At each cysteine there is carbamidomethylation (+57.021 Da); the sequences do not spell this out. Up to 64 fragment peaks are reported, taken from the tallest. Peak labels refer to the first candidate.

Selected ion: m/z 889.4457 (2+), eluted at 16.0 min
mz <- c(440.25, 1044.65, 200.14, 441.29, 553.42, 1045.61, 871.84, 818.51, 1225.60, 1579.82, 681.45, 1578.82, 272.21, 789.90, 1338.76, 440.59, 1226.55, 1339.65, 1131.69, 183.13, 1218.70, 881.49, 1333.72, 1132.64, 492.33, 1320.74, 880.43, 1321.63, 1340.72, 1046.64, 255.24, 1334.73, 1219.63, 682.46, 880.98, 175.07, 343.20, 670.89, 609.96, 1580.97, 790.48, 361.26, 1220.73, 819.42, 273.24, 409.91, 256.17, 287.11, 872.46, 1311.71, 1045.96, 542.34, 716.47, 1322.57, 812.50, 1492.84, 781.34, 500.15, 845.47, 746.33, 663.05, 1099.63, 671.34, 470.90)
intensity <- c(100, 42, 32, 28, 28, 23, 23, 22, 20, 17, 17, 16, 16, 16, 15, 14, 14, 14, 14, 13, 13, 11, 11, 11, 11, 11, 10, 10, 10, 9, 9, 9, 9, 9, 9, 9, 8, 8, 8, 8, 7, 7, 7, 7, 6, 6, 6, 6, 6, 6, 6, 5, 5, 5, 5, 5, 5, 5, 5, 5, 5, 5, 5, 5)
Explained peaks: 175.07: y1; 183.13: b2-NH3; 200.14: b2; 255.24: y2-NH3; 272.21: y2; 287.11: b3; 343.20: y3; 440.25: y4; 542.34: b6-H2O; 553.42: y5; 609.96: y11(2+); 681.45: y6; 682.46: y6+i; 716.47: b8-H2O; 746.33: y14(2+); 789.90: y15(2+); 818.51: y7; 819.42: y7+i; 880.43: p-H2O(2+); 1044.65: y9; 1045.61: y9+i; 1131.69: y10; 1132.64: y10+i; 1218.70: y11; 1219.63: y11+i; 1225.60: b12; 1226.55: b12+i; 1320.74: b13-H2O; 1333.72: y12; 1334.73: y12+i; 1338.76: b13; 1339.65: b13+i; 1578.82: y15; 1579.82: y15+i
Peptide: AQSGTDSSPEHKIPAPR (near certain, 99%)
Modified residues: none
Chemical formula: C74H120N24O27
Monoisotopic mass: 1776.8755 Da
Cleavages seen: 13 of 16
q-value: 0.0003
Protein: Serine/arginine repetitive matrix protein 2 (Srrm2, Q8BTI8)

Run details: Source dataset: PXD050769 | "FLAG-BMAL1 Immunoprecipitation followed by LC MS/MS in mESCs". Sample species: Mus musculus. The sample: strain: embryonic stem cells; material: nuclear extract; genotype: FLAG-BMAL1 expressing; treatment: anti-FLAG immunoprecipitation; extract: anti-FLAG pull-down, on-bead tryptic digest. Proteins were subjected to digestion with trypsin. Instrument: LTQ Orbitrap (fragmentation by HCD). MS2 resolution: low (0.5 m/z tolerance).